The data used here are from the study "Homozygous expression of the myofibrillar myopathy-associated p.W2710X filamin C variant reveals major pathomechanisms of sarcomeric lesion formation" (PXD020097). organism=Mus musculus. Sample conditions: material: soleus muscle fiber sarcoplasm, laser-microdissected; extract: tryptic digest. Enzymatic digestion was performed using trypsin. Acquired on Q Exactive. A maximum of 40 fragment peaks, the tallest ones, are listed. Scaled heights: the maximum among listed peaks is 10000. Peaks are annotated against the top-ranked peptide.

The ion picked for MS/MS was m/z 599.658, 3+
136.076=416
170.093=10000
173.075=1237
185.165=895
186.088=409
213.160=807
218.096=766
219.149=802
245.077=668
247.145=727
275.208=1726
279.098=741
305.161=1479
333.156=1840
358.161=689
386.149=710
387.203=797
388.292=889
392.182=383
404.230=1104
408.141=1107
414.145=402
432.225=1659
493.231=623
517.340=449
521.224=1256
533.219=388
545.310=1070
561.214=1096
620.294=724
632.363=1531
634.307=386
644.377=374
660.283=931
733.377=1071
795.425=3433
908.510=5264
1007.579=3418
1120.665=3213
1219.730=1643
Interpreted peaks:
136.076,Imm-Y
186.088,int. GGA
218.096,a2
275.208,y2
333.156,int. GGAF
358.161,int. DEI
388.292,y3
392.182,int. LYD
408.141,int. YDE
517.340,y4
521.224,int. LYDE
632.363,y5
795.425,y6
908.510,y7
1007.579,y8
1120.665,y9
1219.730,y10
ID: (cam)-GMGGAFVLVLYDEIKK
Reliability: tentative, 50%
Other candidates: GM(cam)GGAFVLVLYDEIKK (speculative, 5%)
The site of the modification is ambiguous.
Measured neutral mass: 1795.952 Da